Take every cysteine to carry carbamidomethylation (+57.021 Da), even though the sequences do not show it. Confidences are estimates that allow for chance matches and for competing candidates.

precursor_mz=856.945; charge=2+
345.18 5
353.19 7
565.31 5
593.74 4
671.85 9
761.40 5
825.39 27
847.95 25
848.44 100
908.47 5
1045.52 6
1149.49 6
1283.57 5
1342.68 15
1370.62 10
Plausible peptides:
1. QGGKPVTHFAGGVSNTR: very likely, 90%
PTMs: none | Formula: C73H117N25O23 | Backbone bonds with an ion: 4 of 16 | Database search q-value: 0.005 | Source protein: PEGA domain-containing protein (MXAN_5743, Q1D0E3) | Taxon: Myxococcus xanthus | Precursor neutral mass: 1711.875 Da
Fragment annotation:
| m/z | ion |
|---|---|
| 353.19 | b4-H2O |
| 671.85 | y13²⁺ |
| 761.40 | y8 |
| 847.95 | prec-H2O²⁺ |
| 848.44 | prec-NH3²⁺ |
| 908.47 | y9 |
| 1045.52 | y10 |
| 1342.68 | y13 |

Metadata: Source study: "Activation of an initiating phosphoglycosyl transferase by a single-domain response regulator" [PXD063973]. Sample species: Myxococcus xanthus DK 1622. Recorded for this sample: strain: DK1622 background; material: cells. Protease: trypsin. Mass spectrometer Orbitrap Exploris 480, fragmentation HCD.